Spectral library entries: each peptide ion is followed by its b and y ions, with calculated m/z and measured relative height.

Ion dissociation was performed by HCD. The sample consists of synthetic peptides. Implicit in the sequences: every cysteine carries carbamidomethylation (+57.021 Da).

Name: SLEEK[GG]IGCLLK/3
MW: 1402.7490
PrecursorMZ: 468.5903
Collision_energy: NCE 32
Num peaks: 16
147.113 20 y1
201.123 30 b2
260.197 16 y2
330.166 5 b3
352.212 1 y6^2
373.281 8 y3
459.209 4 b4
473.281 6 y7^2
533.312 11 y4
537.802 1 y8^2
590.333 100 y5
602.324 2 y9^2
701.346 8 b5
703.417 43 y6
945.555 7 y7
1074.598 2 y8

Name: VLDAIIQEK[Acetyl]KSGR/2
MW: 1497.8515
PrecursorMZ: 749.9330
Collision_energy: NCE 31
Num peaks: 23
175.119 2 y1
213.160 14 b2
232.140 5 y2
319.172 13 y3
328.187 29 b3
399.224 50 b4
447.267 11 y4
494.283 14 y8^2
512.308 23 b5
550.825 12 y9^2
586.343 22 y10^2
617.373 15 y5
625.392 2 b6
643.857 33 y11^2
700.399 24 y12^2
746.416 24 y6
874.474 67 y7
882.493 2 b8
987.558 100 y8
1100.642 26 y9
1171.679 10 y10
1267.726 2 b11
1286.706 31 y11

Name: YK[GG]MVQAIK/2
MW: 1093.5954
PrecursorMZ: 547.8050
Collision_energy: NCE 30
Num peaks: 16
147.113 34 y1
260.197 11 y2
331.234 13 y3
382.692 4 b5^2
406.208 15 b2
418.210 3 b6^2
459.293 12 y4
466.273 17 y7^2
537.249 8 b3
558.361 21 y5
636.317 7 b4
689.401 100 y6
764.376 6 b5
835.413 23 b6
931.539 16 y7
948.497 9 b7

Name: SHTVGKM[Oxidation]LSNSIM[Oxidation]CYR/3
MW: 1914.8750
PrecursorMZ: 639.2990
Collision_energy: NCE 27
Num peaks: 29
175.119 10 y1
225.098 100 b2
323.128 3 y4^2
326.146 15 b3
338.182 3 y2
379.670 3 y5^2
425.214 3 b4
435.729 4 b8^2
479.245 10 b9^2
480.207 4 y7^2
498.213 10 y3
536.266 7 b10^2
579.782 6 b11^2
610.331 5 b6
636.324 3 b12^2
645.248 34 y4
717.831 4 y11^2
746.341 22 y12^2
757.366 3 b7
758.332 14 y5
795.875 26 y13^2
845.364 22 y6
846.399 68 y14^2
957.482 3 b9
959.407 22 y7
1046.439 16 y8
1071.525 2 b10
1159.523 8 y9
1306.559 3 y10

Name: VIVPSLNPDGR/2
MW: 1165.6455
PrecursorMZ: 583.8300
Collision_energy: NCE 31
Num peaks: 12
175.119 9 y1
213.160 76 b2
232.140 14 y2
312.228 7 b3
428.220 66 y8^2
444.220 12 y4
477.754 17 y9^2
558.263 9 y5
671.347 9 y6
758.379 15 y7
855.432 100 y8
954.500 15 y9

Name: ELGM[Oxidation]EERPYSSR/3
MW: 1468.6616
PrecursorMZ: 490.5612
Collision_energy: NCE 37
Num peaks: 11
175.119 20 y1
243.134 2 b2
262.151 5 y2
305.153 12 y5^2
349.183 17 y3
383.204 41 y6^2
447.725 71 y7^2
512.246 100 y4
585.764 10 y9^2
609.299 68 y5
614.275 51 y10^2